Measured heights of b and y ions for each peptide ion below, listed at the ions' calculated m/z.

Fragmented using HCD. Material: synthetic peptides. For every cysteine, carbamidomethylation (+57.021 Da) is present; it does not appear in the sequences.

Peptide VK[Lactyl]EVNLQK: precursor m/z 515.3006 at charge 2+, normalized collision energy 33
(147.113; 40) y_1;(275.171; 45) y_2;(300.192; 44) b_2;(388.255; 17) y_3;(429.234; 29) b_3;(465.766; 18) y_7++;
(502.298; 23) y_4;(528.303; 6) b_4;(601.367; 33) y_5;(642.346; 9) b_5;(730.409; 100) y_6;(755.430; 7) b_6;
(930.525; 61) y_7

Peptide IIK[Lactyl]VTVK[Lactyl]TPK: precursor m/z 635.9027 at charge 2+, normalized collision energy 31
(147.113; 76) y_1;(227.175; 42) b_2;(244.166; 82) y_2;(314.207; 16) b_5++;(345.213; 38) y_3;(427.292; 65) b_3;
(514.324; 5) b_8++;(522.819; 16) y_8++;(526.360; 6) b_4;(545.329; 5) y_4;(579.361; 24) y_9++;(644.398; 10) y_5;
(726.476; 1) b_6;(745.445; 100) y_6;(844.514; 52) y_7;(1044.630; 75) y_8;(1157.714; 3) y_9

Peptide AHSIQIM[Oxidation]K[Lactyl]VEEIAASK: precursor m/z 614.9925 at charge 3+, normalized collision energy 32
(105.055; 1) b_2++;(147.113; 31) y_1;(209.103; 44) b_2;(234.145; 30) y_2;(269.143; 8) b_5++;(296.135; 11) b_3;
(305.182; 35) y_3;(325.685; 10) b_6++;(376.219; 28) y_4;(399.202; 15) b_7++;(409.219; 34) b_4;(489.303; 26) y_5;
(499.260; 13) b_8++;(523.790; 4) y_9++;(537.278; 69) b_5;(548.795; 2) b_9++;(618.346; 25) y_6;(650.362; 43) b_6;
(747.388; 100) y_7;(797.397; 23) b_7;(846.457; 51) y_8;(886.467; 3) y_15++;(997.514; 20) b_8;(1046.573; 22) y_9;
(1193.608; 10) y_10;(1225.625; 3) b_10;(1354.667; 1) b_11

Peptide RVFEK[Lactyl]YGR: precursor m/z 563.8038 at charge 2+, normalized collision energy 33
(175.119; 64) y_1;(232.140; 11) y_2;(256.177; 10) b_2;(366.706; 10) b_5++;(395.204; 12) y_3;(403.245; 11) b_3;
(436.219; 3) y_6++;(532.288; 68) b_4;(595.320; 51) y_4;(724.362; 16) y_5;(732.404; 62) b_5;(871.431; 77) y_6;
(895.467; 39) b_6;(952.489; 47) b_7;(970.499; 100) y_7

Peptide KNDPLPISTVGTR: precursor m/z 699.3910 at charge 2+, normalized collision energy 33
(175.119; 22) y_1;(243.145; 8) b_2;(333.184; 4) b_6++;(333.188; 4) y_3;(358.172; 43) b_3;(415.740; 5) y_8++;
(533.301; 3) b_10++;(533.304; 3) y_5;(568.309; 8) b_5;(620.336; 10) y_6;(733.420; 4) y_7;(778.446; 3) b_7;
(830.473; 82) y_8;(943.557; 7) y_9;(1040.610; 100) y_10;(1155.637; 19) y_11;(1269.680; 18) y_12

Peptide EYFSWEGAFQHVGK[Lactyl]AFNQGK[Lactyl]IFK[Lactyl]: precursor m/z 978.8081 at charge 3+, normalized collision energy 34
(110.071; 2) y_1++;(219.134; 80) y_1;(293.113; 15) b_2;(366.202; 100) y_2;(440.182; 4) b_3;(479.286; 9) y_3;
(527.214; 2) b_4;(679.403; 1) y_4;(842.336; 1) b_6;(905.415; 5) b_15++;(1358.645; 2) b_22++;(1382.580; 2) b_11;
(1481.648; 2) b_12;(1538.670; 2) b_13;(1738.786; 2) b_14;(1809.823; 1) b_15;(1956.891; 1) b_16